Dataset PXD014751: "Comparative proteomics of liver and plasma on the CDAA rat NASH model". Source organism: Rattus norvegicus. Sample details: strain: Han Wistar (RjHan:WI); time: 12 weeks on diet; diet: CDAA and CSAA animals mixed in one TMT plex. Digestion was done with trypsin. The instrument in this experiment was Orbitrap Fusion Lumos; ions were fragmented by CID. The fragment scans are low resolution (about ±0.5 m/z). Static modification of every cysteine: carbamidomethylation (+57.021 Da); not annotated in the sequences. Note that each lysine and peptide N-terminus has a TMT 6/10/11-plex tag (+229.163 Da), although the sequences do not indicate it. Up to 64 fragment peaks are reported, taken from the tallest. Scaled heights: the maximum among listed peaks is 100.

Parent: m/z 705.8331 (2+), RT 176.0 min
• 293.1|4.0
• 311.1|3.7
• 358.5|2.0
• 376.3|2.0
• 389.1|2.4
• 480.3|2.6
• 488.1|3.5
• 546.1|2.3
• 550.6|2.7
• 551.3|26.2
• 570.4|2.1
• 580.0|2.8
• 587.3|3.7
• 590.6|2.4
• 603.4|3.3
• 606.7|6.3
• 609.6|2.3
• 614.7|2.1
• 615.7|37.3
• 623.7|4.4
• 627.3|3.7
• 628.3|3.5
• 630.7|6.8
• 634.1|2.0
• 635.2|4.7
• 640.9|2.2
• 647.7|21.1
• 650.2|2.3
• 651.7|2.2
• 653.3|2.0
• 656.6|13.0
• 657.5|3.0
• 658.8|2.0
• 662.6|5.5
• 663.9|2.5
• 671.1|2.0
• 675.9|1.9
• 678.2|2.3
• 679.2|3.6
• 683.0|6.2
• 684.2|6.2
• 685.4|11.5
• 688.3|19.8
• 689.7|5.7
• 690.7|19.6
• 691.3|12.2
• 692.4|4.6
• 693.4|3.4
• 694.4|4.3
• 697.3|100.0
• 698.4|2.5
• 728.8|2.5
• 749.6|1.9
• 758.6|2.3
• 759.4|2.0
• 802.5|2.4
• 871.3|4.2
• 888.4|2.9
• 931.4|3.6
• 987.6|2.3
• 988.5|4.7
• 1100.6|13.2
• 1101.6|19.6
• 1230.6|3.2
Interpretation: SYFSSEGIEY, high, 95%
Molecular formula: C62[13C]4H92N11[15N]O22
Precursor error: -2.6 ppm
Explained intensity: 30%
Backbone bonds with an ion: 5 of 9
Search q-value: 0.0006
Source protein: Glucosylceramidase (Gba1, B2RYC9)
Protein positions: 126-135
Species: Rattus norvegicus
Cleavage: one end was not made by the enzyme
Ions assigned:
- y2-18, 293.1
- y2, 311.1
- b2, 480.3
- b3, 627.3
- y6-18, 679.2
- y6, 697.3
- y6 M+1, 698.4
- y8, 931.4
- b7, 987.6
- b8, 1100.6